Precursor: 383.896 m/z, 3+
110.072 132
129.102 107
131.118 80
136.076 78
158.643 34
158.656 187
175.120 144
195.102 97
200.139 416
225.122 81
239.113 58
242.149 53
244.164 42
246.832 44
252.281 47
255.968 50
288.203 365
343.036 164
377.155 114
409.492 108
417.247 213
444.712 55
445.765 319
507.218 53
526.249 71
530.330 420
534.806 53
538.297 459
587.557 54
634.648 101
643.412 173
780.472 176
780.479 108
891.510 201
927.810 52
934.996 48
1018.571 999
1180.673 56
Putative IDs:
1. LQQHLLEIR (very strong, 99%)
Molecular formula: C51H88N16O14 | Theoretical neutral mass: 1148.6666 Da | Matched intensity: 55% | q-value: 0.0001 | Protein's organism: Homo sapiens
Fragment ions: y1 (175.120); y2 (288.203); y3 (417.247); y4 (530.330); y5 (643.412); y6 (780.472); b2 (242.149); y7-NH3 (891.510); y7-H2O++ (445.765); y8-H2O (1018.571); b2-NH3 (225.122); imm H (110.072)

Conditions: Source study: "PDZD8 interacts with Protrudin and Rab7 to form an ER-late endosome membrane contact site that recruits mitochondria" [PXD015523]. The sample was taken from Homo sapiens. Experimental condition: strain: HCT116; material: cells; treatment: DSP crosslinking; extract: immunoprecipitation, on-bead tryptic digest. The digesting enzyme was trypsin. What were the spectra measured on? Q Exactive Plus. Charge deconvolution was applied to those fragments whose charge was readable.